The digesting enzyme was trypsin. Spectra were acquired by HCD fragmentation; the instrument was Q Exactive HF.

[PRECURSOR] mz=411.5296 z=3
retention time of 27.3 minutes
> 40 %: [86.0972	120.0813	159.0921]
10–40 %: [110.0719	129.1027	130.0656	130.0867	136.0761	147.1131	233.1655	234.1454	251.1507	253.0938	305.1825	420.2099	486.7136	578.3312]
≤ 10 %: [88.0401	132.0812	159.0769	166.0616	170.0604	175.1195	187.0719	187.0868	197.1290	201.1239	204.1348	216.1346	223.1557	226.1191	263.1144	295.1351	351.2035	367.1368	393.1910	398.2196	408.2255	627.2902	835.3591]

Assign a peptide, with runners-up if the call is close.
FLHDGGWDASK
Confidence: very high, 99%
Competing matches: none

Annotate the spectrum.
86.0972 [immonium L/I], 88.0401 [immonium D], 110.0719 [immonium H], 120.0813 [immonium F], 129.1027 [y1-H2O], 130.0867 [y1-NH3], 147.1131 [y1], 159.0769 [internal AS], 159.0921 [immonium W], 187.0719 [internal DA], 216.1346 [y2-H2O], 223.1557 [internal LH-CO], 233.1655 [a2], 234.1454 [y2], 251.1507 [internal LH], 253.0938 [internal HD], 295.1351 [y5-NH3^2], 305.1825 [y3], 367.1368 [internal HDGG], 398.2196 [b3], 420.2099 [y4], 486.7136 [y9^2], 627.2902 [b6], 835.3591 [y8]